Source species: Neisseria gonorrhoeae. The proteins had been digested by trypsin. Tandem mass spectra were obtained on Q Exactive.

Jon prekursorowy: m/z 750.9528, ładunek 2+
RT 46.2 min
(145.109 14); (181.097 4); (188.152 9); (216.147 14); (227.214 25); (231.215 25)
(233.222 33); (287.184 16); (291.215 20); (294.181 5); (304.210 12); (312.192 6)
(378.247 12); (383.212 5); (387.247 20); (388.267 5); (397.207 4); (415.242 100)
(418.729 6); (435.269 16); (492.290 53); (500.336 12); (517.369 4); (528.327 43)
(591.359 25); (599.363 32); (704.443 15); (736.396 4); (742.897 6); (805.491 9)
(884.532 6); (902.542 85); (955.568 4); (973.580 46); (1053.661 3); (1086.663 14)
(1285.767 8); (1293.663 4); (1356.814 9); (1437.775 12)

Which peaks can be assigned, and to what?
| m/z | ion |
|---|---|
| 291.215 | y1 |
| 378.247 | y2 |
| 435.269 | y3 |
| 492.290 | y4 |
| 591.359 | y5 |
| 704.443 | y6 |
| 805.491 | y7 |
| 902.542 | y8 |
| 973.580 | y9 |
| 1086.663 | y10 |
| 1285.767 | y12 |
| 216.147 | b1 |
| 287.184 | b2 |
| 415.242 | b3 |
| 528.327 | b4 |
| 599.363 | b5 |
| 884.532 | y8-H2O |
| 955.568 | y9-H2O |
| 188.152 | a1 |
| 387.247 | a3 |
| 294.181 | internal PTL-H2O |
| 312.192 | internal PTL |
| 145.109 | whole tag |

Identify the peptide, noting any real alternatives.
{"[+144.1021]-AAQIAPTLVGGSK[+144.1021]": 0.99}

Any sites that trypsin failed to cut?
Count: 0.